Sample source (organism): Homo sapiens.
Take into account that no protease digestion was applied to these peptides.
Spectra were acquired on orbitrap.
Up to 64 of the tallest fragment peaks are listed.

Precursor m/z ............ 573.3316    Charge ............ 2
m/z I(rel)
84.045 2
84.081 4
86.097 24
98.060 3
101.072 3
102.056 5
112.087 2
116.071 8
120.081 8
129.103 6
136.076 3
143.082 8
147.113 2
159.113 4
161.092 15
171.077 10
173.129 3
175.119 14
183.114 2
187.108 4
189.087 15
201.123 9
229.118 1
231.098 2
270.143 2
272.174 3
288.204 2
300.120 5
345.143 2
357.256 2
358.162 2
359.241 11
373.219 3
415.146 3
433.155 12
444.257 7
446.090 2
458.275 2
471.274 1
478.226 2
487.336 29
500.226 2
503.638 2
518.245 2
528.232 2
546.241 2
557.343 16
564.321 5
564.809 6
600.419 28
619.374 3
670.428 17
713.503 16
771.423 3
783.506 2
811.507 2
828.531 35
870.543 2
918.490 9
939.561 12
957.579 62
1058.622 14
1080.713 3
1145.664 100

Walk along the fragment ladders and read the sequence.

The precursor ion at m/z 573.3316 carries charge 2+, so its neutral mass is 1144.649 Da.

y ladder from the C-terminus, baseline water + proton = 19.018:
y1 175.119: +156.101 = R
y2 288.204: +113.085 = L/I
y3 359.241: +71.037 = A
y4 487.336: +128.095 = K
y5 600.419: +113.083 = L/I
y6 713.503: +113.084 = L/I
y7 828.531: +115.028 = D
y8 957.579: +129.048 = E
y9 1058.622: +101.043 = T
Delta mass, final y ion to intact peptide (MH+): 87.03 = S

b series | from N-terminus | start H+ (1.007):
b2 189.087: +188.080 = a gap consistent with G + M, or S + T
b4 433.155: +244.068 = a gap consistent with D + E
b5 546.241: +113.086 = L/I

Peptide matched to the spectrum: STEDLIKALR, computed mass 1144.645 Da. Telling L from I takes more than these masses.

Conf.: very high
Peak assignments: y1 (175.119), y2 (288.204), y3 (359.241), y4 (487.336), y5 (600.419), y6 (713.503), y6^2 (357.256), y7 (828.531), y8 (957.579), y9 (1058.622), b2 (189.087), b4 (433.155), b5 (546.241), y7-NH3 (811.507), y8-H2O (939.561), b2-H2O (171.077), b3-H2O (300.120), b4-H2O (415.146), b5-H2O (528.232), a2 (161.092), a5 (518.245), p-H2O^2 (564.321), internal DL-CO (201.123), internal DL (229.118), internal TE (231.098), internal EDL (358.162), imm. E-H2O (84.045), imm. K-NH3 (84.081), imm. L/I (86.097), imm. E (102.056), imm. R-NH3 (112.087)